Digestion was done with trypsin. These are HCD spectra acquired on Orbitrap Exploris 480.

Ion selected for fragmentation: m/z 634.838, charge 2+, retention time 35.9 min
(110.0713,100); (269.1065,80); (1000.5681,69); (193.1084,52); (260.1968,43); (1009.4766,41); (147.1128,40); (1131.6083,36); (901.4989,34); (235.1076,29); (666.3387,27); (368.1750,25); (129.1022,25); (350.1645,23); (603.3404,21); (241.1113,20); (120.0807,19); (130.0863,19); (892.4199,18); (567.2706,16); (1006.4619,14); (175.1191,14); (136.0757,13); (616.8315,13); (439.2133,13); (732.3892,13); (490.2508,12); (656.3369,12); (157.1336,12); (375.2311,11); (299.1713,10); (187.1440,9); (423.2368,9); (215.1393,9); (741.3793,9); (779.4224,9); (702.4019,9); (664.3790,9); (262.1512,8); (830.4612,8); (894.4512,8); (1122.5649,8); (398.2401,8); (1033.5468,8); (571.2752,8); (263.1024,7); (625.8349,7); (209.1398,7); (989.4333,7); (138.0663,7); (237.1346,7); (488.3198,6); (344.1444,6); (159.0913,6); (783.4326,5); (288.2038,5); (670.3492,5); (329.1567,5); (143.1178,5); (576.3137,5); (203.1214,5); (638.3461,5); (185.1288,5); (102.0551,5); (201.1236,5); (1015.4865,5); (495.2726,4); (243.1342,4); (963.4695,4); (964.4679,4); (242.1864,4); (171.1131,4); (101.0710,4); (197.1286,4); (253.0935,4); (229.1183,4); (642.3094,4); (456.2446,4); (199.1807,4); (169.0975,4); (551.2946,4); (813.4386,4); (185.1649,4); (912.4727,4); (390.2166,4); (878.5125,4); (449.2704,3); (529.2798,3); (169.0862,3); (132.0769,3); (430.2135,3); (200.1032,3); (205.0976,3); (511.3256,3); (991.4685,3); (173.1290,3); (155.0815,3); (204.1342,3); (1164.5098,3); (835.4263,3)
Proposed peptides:
* HMVAQVIDDIK (firm)
Mods: none; Molecular formula: C55H93N15O17S; Theoretical neutral mass: 1267.6595 Da; Share of listed intensity explained: 62%; Backbone bonds with an ion: 10 of 10; Source protein: Large ribosomal subunit protein uL18 (rplR, A0A2A2UIH9); Observed mass: 1267.661 Da; Order not shown by the fragments: none
Assignments: immonium Q (101.0710), immonium H (110.0713), y1-H2O (129.1022), y1-NH3 (130.0863), int. VA-CO (143.1178), y1 (147.1128), int. VA (171.1131), int. AQ (200.1032), int. ID-CO (201.1236), int. ID (229.1183), a2 (241.1113), y2-H2O (242.1864), y2 (260.1968), b2 (269.1065), int. VAQ (299.1713), int. IDD (344.1444), b3-H2O (350.1645), b3 (368.1750), b7²⁺ (390.2166), int. VAQV (398.2401), int. MVAQ (430.2135), b4 (439.2133), int. QVID (456.2446), y4 (490.2508), b5 (567.2706), y5 (603.3404), precursor-H2O²⁺ (625.8349), a6 (638.3461), b6 (666.3387), y6 (702.4019), b7 (779.4224), y7-NH3 (813.4386), y7 (830.4612), b8 (894.4512), y8 (901.4989), b9-H2O (991.4685), y9 (1000.5681), b9 (1009.4766), b10 (1122.5649), y10 (1131.6083)
Likely co-fragmented peptide: DFNC[+57.0215]EDIISR, charge 2, m/z 634.78; its peaks: y1 (175.1191), y2 (262.1512), b2 (263.1024), y4 (488.3198), y6 (732.3892), y7 (892.4199), y8 (1006.4619)